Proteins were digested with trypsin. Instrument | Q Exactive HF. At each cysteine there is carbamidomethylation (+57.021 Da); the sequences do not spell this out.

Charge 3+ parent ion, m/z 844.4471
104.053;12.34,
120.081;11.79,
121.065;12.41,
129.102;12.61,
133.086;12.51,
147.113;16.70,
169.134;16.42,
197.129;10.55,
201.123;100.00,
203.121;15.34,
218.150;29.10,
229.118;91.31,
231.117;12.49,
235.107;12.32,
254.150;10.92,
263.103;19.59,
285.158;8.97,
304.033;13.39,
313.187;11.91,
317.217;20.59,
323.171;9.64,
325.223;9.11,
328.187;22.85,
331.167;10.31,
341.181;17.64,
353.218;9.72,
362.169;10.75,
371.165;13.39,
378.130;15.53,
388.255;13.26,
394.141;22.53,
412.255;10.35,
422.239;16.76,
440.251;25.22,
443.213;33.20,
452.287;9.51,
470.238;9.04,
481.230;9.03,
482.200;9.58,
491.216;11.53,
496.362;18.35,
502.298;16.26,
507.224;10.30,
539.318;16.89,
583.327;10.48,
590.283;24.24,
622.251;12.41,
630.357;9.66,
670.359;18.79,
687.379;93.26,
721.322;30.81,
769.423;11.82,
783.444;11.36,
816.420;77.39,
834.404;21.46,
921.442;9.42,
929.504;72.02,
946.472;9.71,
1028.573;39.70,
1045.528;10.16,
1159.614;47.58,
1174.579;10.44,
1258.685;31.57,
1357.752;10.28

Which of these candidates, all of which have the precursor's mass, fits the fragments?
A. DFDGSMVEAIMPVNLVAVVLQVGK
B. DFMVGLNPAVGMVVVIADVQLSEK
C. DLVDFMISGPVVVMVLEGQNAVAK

C = DLVDFMISGPVVVMVLEGQNAVAK. Tally of matched b and y ions: 3 for A, 3 for B and 21 for C.

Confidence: very strong, 99%
Marked peaks:
147.113,y1
218.150,y2
317.217,y3
388.255,y4
502.298,y5
630.357,y6
687.379,y7
816.420,y8
929.504,y9
1028.573,y10
1159.614,y11
1258.685,y12
1357.752,y13
229.118,b2
328.187,b3
443.213,b4
590.283,b5
721.322,b6
834.404,b7
921.442,b8
1174.579,b11
129.102,y1-H2O
201.123,a2
169.134,internal PV-CO
197.129,internal PV
203.121,internal VM-CO
231.117,internal VM
235.107,internal DF-CO
254.150,internal GPV
263.103,internal DF
285.158,internal NAV
341.181,internal SGPV
353.218,internal GPVV
362.169,internal VDF
371.165,internal GQNA
394.141,internal DFM
507.224,internal DFMI
104.053,immonium M
120.081,immonium F